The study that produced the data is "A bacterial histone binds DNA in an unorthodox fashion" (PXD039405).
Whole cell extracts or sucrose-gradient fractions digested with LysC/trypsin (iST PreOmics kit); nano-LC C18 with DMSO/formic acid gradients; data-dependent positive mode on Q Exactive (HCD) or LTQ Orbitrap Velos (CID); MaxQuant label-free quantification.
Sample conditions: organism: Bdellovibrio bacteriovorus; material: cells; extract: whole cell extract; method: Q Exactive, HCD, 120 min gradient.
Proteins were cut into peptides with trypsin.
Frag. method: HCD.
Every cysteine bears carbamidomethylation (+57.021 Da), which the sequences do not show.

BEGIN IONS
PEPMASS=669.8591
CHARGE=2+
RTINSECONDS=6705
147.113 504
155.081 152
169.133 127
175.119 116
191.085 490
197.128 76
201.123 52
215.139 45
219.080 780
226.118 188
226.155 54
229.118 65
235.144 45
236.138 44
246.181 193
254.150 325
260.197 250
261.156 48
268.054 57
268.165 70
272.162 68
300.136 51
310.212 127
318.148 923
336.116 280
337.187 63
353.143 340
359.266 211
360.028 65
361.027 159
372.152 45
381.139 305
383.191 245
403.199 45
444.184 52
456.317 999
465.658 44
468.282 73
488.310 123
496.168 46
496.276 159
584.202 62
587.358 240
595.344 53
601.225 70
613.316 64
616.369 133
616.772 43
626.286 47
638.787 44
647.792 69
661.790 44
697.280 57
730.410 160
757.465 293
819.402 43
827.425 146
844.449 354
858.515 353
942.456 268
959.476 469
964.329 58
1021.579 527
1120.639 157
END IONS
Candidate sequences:
  M[Oxidation]AVYTGIMPVLK (confidence 99%)
Formula: C61H103N13O16S2
Monoisotopic mass: 1337.7087 Da
Cleavages seen: 9 of 11
Order not shown by the fragments: M1-A2, G6-I7
Fragment annotation:
y1	147.113
b2-CH4SO	155.081
int PV-CO	169.133
a2	191.085
int PV	197.128
b2	219.080
b3-CH4SO	254.150
y2	260.197
int TGI	272.162
b3-H2O	300.136
int PVL	310.212
b3	318.148
y3	359.266
int TGIM	403.199
y4	456.317
y5	587.358
y7	757.465
b8-CH4SO	819.402
y8	858.515
y9	1021.579
y10	1120.639